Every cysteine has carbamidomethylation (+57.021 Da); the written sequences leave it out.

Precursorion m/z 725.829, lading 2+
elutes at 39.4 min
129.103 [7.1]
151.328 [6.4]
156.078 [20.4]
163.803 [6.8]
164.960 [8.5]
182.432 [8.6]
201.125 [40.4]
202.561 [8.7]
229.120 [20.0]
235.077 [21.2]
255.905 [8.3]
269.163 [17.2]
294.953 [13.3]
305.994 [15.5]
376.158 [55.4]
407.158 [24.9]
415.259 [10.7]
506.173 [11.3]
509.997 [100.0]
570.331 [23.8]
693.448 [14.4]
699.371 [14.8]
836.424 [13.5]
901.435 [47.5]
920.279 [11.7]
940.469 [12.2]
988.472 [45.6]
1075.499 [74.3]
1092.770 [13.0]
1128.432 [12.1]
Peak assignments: 156.078: y1 +H; 269.163: y2 +L; 570.331: y5 +STI; 699.371: y6 +E; 901.435: y8 +SD; 988.472: y9 +S; 1075.499: y10 +S; 229.120: b2 +DL; 376.158: b3 +M(ox); 201.125: a2; 235.077: internal M(ox)S; 415.259: internal STIL
Candidate peptides:
1. DLM(ox)SSSDESTILH 99%
Modifications: oxidation on M3
Calculated mass: 1449.6293 Da
Intensity explained: 57%
Protein match: Coiled-coil domain-containing protein 83 (CCDC83, Q8IWF9)
Protein positions: 306-318
Organism: Homo sapiens
Measured neutral mass: 1449.643 Da
Order not fixed by the main ion series: D1-L2, S6-D7, S9-I11

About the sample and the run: The sample analysed here came from Homo sapiens. Fragmentation by HCD.